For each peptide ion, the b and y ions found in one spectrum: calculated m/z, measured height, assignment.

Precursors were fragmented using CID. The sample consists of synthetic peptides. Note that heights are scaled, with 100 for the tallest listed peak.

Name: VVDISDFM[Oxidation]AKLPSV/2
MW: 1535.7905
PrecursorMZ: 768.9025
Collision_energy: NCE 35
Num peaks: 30
302.1711 35 y3
314.1711 2 b3
381.2149 1 y7++
415.2551 9 y4
427.2551 2 b4
454.7491 1 y8++
512.2626 1 y9++
514.2871 2 b5
543.3501 7 y5
561.7786 2 b10++
612.3207 2 y11++
614.3872 5 y6
618.3207 4 b11++
629.3141 2 b6
666.8470 9 b12++
669.8341 5 y12++
710.3630 19 b13++
719.3683 5 y13++
761.4226 1 y7
776.3825 1 b7
908.4910 4 y8
923.4179 4 b8
994.4550 6 b9
1023.5179 4 y9
1110.5499 10 y10
1122.5499 16 b10
1223.6340 1 y11
1235.6340 100 b11
1332.6868 1 b12
1338.6610 3 y12

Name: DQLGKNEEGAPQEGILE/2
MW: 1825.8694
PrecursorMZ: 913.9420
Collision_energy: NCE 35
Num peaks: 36
261.1445 1 y2
357.1768 2 b3
374.2286 1 y3
414.1983 1 b4
431.2500 2 y4
486.2251 1 b9++
542.2933 3 b5
560.2926 3 y5
570.2700 1 b11++
634.2993 1 b12++
656.3362 3 b6
688.3512 1 y6
698.8206 1 b13++
707.3464 1 y13++
727.3313 4 b14++
735.8572 1 y14++
783.8734 26 b15++
785.3788 100 b7
785.4039 100 y7
792.3992 12 y15++
840.4154 25 b16++
856.4285 8 y16++
856.4411 8 y8
971.4429 4 b9
1042.4800 79 b10
1042.5051 79 y10
1139.5327 1 b11
1171.5477 1 y11
1267.5913 6 b12
1285.5907 3 y12
1396.6339 6 b13
1413.6857 1 y13
1453.6554 2 b14
1470.7070 4 y14
1566.7395 6 b15
1583.7911 1 y15

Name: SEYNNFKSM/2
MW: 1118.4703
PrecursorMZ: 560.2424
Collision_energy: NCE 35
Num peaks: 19
217.0819 37 b2
237.0903 52 y2
256.6305 1 y4++
365.1853 33 y3
380.1452 13 b3
442.2009 2 b7++
452.2051 54 y7++
485.7169 27 b8++
494.1881 14 b4
512.2537 28 y4
516.7264 11 y8++
608.2311 17 b5
626.2966 22 y5
740.3396 38 y6
755.2995 41 b6
883.3945 56 b7
903.4029 100 y7
970.4265 29 b8
1032.4456 1 y8

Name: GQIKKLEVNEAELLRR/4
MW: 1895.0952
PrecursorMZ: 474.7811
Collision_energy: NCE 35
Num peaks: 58
166.1137 1 y2++
175.1190 9 y1
185.7919 30 b5+++
186.0873 30 b2
186.4676 30 y4+++
214.1368 1 b4++
222.6557 2 y3++
223.4866 1 b6+++
253.1608 1 y6+++
266.5008 1 b7+++
279.1977 45 y4++
296.1750 1 y7+++
299.1714 8 b3
299.5237 8 b8+++
331.2201 2 y2
334.7263 6 b6++
343.7190 4 y5++
379.2376 53 y6++
380.5522 5 b10+++
399.2476 6 b7++
410.2263 3 y10+++
427.2664 7 b4
443.7589 39 y7++
444.3041 39 y3
447.2454 1 b12+++
447.9210 6 y11+++
448.7818 8 b8++
484.9401 10 b13+++
490.6193 24 y12+++
500.7803 77 y8++
505.8033 1 b9++
533.3176 100 y13+++
550.3146 78 y9++
555.3613 16 b5
557.3882 5 y4
571.0123 69 y14+++
574.6685 22 b15+++
605.8431 19 b11++
613.6985 3 y15+++
614.8359 69 y10++
668.4454 5 b6
670.3644 14 b12++
671.3779 71 y11++
686.4308 1 y5
726.9065 7 b13++
735.4254 100 y12++
757.4679 1 y6
783.4485 1 b14++
797.4880 3 b7
799.4728 4 y13++
861.4991 1 b15++
886.5105 1 y7
896.5564 1 b8
920.0442 1 y15++
1000.5534 1 y8
1010.5993 1 b9
1099.6218 1 y9
1139.6418 1 b10

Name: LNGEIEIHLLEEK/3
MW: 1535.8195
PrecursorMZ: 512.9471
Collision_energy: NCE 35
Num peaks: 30
147.1128 1 y1
228.1343 14 b2
259.6447 1 y4++
276.1554 14 y2
285.1557 1 b3
316.1867 1 y5++
384.7162 6 y6++
405.1980 2 y3
414.1983 2 b4
441.2582 31 y7++
453.7376 1 b8++
505.7795 2 y8++
518.2820 3 y4
527.2824 1 b5
562.3215 100 y9++
566.8217 1 b10++
626.8428 1 y10++
631.3661 16 y5
695.8643 39 b12++
712.3750 71 y12++
768.4250 4 y6
769.4091 2 b7
881.5091 2 y7
906.4680 1 b8
1010.5517 1 y8
1019.5520 1 b9
1123.6357 1 y9
1132.6361 1 b10
1261.6787 1 b11
1309.6998 1 y11

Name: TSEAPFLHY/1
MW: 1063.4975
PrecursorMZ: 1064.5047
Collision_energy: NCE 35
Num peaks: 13
318.1296 1 b3
319.1401 11 y2
389.1667 1 b4
432.2242 7 y3
486.2195 1 b5
579.2925 4 y4
633.2878 3 b6
676.3453 70 y5
746.3719 18 b7
747.3824 46 y6
876.4250 8 y7
883.4308 100 b8
963.4570 3 y8

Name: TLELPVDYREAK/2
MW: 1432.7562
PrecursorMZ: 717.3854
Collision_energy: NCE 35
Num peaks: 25
215.1390 6 b2
218.1499 2 y2
344.1816 18 b3
347.1925 1 y3
391.1956 1 y6++
457.2657 9 b4
489.2562 13 y8++
503.2936 2 y4
545.7982 24 y9++
554.3184 1 b5
608.8140 1 b10++
610.3195 19 y10++
644.3326 2 b11++
653.3868 4 b6
666.3569 25 y5
768.4138 6 b7
781.3839 8 y6
880.4523 4 y7
931.4771 1 b8
977.5051 100 y8
1087.5782 1 b9
1090.5891 10 y9
1216.6208 10 b10
1219.6317 9 y10
1287.6580 4 b11

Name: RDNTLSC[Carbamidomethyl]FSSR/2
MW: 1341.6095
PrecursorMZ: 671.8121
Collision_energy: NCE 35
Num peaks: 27
262.1510 8 y2
272.1353 42 b2
300.6586 3 b5++
344.1747 1 b6++
349.1830 8 y3
386.1783 9 b3
424.1900 6 b7++
479.2266 15 y8++
487.2259 17 b4
496.2514 16 y4
497.7242 13 b8++
536.2480 2 y9++
541.2402 7 b9++
584.7562 10 b10++
593.7615 7 y10++
600.3100 41 b5
656.2820 66 y5
687.3420 22 b6
743.3141 33 y6
847.3727 32 b7
856.3982 28 y7
957.4459 22 y8
994.4411 45 b8
1071.4888 100 y9
1081.4731 22 b9
1168.5051 33 b10
1186.5157 53 y10